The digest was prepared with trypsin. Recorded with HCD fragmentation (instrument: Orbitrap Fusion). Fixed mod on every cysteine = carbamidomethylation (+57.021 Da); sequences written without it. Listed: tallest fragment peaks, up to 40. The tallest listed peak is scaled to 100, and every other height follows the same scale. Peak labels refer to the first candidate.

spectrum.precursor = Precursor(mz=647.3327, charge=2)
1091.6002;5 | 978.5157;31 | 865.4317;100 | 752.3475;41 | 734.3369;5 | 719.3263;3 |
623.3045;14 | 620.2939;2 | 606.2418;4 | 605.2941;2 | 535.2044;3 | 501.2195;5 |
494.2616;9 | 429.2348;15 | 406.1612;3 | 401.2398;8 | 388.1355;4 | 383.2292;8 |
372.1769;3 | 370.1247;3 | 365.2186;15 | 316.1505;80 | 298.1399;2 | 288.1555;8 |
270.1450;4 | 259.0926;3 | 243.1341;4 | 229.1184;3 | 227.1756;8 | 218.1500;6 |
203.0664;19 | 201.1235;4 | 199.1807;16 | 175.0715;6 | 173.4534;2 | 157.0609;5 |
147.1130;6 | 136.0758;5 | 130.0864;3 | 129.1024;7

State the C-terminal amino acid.
Lysine, symbol K.

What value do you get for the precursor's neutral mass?
Neutral mass = 2 × (m/z − 1.00728) = 1292.651 Da.

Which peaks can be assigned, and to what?
147.1130 is y1, 218.1500 is y2, 365.2186 is y3, 494.2616 is y4, 623.3045 is y5, 752.3475 is y6, 865.4317 is y7, 978.5157 is y8, 1091.6002 is y9, 203.0664 is b2, 316.1505 is b3, 429.2348 is b4, 129.1024 is y1-H2O, 130.0864 is y1-NH3, 201.1235 is y2-NH3, 605.2941 is y5-H2O, 734.3369 is y6-H2O, 298.1399 is b3-H2O, 175.0715 is a2, 288.1555 is a3, 401.2398 is a4, 199.1807 is internal LI-CO, 227.1756 is internal LI, 229.1184 is internal DL, 243.1341 is internal IE, 259.0926 is internal EE, 370.1247 is internal EEE-H2O, 372.1769 is internal IEE, 388.1355 is internal EEE, 406.1612 is internal EEF, 501.2195 is internal IEEE, 535.2044 is internal EEEF

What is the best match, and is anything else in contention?
SDLIIEEEFAK, 0.99

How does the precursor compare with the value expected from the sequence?
From the calculated m/z, 647.3323, an error of +0.7 ppm follows.